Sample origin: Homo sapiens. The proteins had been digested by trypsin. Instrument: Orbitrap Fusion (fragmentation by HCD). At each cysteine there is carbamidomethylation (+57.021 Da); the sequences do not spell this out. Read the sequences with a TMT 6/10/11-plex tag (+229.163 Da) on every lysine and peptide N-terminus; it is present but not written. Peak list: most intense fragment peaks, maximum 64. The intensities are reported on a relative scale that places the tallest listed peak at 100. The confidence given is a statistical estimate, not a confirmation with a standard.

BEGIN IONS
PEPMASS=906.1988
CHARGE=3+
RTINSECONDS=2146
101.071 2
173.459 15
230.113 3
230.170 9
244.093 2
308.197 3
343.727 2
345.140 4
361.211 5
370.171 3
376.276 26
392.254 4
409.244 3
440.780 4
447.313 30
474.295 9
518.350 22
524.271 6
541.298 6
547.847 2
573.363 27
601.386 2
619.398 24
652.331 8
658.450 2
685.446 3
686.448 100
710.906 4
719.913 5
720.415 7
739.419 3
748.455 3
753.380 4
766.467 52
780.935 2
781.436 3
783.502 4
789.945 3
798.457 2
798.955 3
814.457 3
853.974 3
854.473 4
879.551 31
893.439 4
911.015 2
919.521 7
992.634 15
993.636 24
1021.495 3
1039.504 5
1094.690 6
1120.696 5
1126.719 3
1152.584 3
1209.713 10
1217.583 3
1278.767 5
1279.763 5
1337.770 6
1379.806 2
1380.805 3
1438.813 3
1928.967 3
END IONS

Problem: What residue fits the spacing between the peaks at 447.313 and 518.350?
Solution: gap=71.037; residue=alanine (A); residue mass=71.037

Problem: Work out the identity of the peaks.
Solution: [(376.276, "y1 +K"), (447.313, "y2 +A"), (518.350, "y3 +A"), (619.398, "y4 +T"), (766.467, "y5 +F"), (879.551, "y6 +I"), (992.634, "y7 +L"), (1120.696, "y8 +Q"), (1278.767, "y10 +GT"), (1379.806, "y11 +T"), (361.211, "b1 +M"), (474.295, "b2 +I"), (573.363, "b3 +V"), (686.448, "b4 +L"), (783.502, "b5 +P"), (993.636, "b7 +PL"), (1094.690, "b8 +T"), (1209.713, "b9 +D"), (1337.770, "b10 +Q"), (1438.813, "b11 +T"), (601.386, "y4-H2O"), (748.455, "y5-H2O"), (658.450, "a4"), (230.113, "QT internal"), (244.093, "DQ internal"), (308.197, "LPP internal"), (345.140, "TDQ internal"), (409.244, "PPLT internal"), (524.271, "PPLTD internal"), (652.331, "PPLTDQ internal"), (101.071, "Q immonium"), (230.170, "tag ion"), (1279.763, "y10+i"), (1380.805, "y11+i")]

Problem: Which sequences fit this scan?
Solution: MIVLPPLTDQTGTQLIFTAAK (99%)